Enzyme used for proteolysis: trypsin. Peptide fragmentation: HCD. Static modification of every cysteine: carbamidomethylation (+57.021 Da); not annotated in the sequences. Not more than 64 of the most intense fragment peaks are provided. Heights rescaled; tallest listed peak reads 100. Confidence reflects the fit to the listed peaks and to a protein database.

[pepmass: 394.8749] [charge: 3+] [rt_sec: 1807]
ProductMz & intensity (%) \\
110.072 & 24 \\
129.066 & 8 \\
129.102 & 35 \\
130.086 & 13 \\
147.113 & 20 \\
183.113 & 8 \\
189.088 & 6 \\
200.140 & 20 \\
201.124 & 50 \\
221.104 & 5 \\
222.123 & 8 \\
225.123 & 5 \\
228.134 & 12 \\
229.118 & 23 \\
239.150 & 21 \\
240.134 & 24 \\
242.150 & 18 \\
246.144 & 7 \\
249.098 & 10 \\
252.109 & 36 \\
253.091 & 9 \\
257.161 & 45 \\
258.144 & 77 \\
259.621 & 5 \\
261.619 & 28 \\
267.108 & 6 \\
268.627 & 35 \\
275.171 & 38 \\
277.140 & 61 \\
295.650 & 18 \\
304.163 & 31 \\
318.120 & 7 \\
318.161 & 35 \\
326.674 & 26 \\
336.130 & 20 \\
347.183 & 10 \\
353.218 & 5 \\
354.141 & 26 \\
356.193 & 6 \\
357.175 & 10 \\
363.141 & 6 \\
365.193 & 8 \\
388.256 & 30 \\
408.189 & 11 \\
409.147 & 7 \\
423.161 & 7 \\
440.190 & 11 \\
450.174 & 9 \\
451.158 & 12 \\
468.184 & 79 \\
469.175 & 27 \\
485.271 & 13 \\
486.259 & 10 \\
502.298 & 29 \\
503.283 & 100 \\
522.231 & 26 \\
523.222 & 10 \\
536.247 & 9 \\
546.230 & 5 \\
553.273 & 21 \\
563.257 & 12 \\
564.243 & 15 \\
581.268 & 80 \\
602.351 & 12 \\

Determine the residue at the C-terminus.
Lysine, i.e. K.

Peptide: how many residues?
10 residues in total.

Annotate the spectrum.
y1 = 147.11, y2 = 275.17, y3 = 388.26, y4 = 503.28, y5 = 602.35, b3 = 354.14, b4 = 468.18, b5 = 581.27, y1-H2O = 129.10, y1-NH3 = 130.09, y2-H2O = 257.16, y2-NH3 = 258.14, y4-H2O = 485.27, y4-NH3 = 486.26, b3-H2O = 336.13, b4-H2O = 450.17, b4-NH3 = 451.16, b5-H2O = 563.26, b5-NH3 = 564.24, a2 = 189.09, a4 = 440.19, a5 = 553.27, NL-CO internal = 200.14, N[Deamidated]I-CO internal = 201.12, NL internal = 228.13, N[Deamidated]I internal = 229.12, IQ internal = 242.15, EH-H2O internal = 249.10, HN internal = 252.11, EH internal = 267.11, N[Deamidated]IQ internal = 357.18, HNL internal = 365.19, immonium H = 110.07

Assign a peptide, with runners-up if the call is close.
SEHNLVN[Deamidated]IQK
How sure: 99%
Alternative assignments: -

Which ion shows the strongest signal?
The ion y4 gives the peak at m/z 503.283; it corresponds to the last 4 residues (NIQK), charge 1+.

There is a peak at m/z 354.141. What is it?
Ion b3 is the peak at m/z 354.141: the first 3 residues (SEH), charge 1+.

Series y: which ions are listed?
y1, y2, y3, y4 and y5.

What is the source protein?
SAGA-associated factor 29 (SGF29, Q96ES7), residues 31 to 40.